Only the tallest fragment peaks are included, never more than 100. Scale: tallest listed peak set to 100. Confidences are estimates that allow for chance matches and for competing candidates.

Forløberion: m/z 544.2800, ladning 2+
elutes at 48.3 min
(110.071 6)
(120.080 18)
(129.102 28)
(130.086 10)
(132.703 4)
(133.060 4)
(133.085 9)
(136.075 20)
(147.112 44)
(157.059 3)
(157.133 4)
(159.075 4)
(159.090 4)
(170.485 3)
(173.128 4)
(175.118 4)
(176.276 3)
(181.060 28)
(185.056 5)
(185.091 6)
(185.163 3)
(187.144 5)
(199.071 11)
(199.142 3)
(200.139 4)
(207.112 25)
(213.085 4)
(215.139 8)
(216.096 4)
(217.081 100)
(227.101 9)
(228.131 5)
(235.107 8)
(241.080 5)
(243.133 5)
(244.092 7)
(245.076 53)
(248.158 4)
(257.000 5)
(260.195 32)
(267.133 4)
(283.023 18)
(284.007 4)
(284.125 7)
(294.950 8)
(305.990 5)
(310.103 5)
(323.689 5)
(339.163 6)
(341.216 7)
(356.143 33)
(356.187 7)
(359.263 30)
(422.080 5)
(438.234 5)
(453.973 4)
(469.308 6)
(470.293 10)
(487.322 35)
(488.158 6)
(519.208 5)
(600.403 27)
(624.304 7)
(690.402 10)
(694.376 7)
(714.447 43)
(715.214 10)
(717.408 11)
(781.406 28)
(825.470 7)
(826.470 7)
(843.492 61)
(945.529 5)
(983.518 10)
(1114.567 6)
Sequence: DEENIQVLK, 90%
Calculated mass: 1086.5557 Da | Mass error: -9.4 ppm | Matched intensity: 54% | Bond coverage: 7 of 8 | Stretches of unproven order: D1-E2
Marked peaks: 217.081 is a2; 843.492 is y7; 245.076 is b2; 147.112 is y1; 714.447 is y6; 487.322 is y4; 260.195 is y2; 359.263 is y3; 129.102 is y1-H2O; 600.403 is y5; 130.086 is y1-NH3; 470.293 is y4-NH3; 826.470 is y7-NH3; 341.216 is int. IQV; 244.092 is int. EN; 488.158 is b4; 469.308 is y4-H2O; 228.131 is int. NI; 200.139 is int. NI-CO; 216.096 is int. EN-CO

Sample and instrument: Source species: Homo sapiens. The fragmentation method was HCD.